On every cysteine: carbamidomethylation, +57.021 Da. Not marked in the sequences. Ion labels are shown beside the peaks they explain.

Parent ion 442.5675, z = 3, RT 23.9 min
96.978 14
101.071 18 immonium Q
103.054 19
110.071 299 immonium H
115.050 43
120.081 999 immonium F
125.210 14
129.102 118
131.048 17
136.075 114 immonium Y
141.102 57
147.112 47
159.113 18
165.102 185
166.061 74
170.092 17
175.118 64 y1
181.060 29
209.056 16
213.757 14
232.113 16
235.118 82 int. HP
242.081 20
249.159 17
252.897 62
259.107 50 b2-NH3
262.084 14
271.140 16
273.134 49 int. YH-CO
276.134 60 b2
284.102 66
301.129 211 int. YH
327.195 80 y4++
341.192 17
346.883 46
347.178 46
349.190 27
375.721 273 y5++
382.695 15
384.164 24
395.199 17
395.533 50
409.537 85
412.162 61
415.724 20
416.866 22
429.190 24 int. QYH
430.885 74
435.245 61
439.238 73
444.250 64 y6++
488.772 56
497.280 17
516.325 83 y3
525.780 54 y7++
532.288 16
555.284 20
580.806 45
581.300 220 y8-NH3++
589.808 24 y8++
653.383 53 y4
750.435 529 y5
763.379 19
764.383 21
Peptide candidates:
1. FQYHPHVK[GG]R - 0.99
Molecular formula: C61H88N20O14
Calculated monoisotopic mass: 1324.6789 Da
Error: +1.3 ppm
Matched intensity: 66%
Stretches of unproven order: V7-K8

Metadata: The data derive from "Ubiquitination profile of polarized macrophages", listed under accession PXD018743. The sample is from Mus musculus. Conditions of this sample: material: macrophages; treatment: lipopolysaccharide; extract: K-ε-GG ubiquitin remnant peptide enrichment. The proteins had been digested by trypsin. Instrument and fragmentation method: Q Exactive, HCD.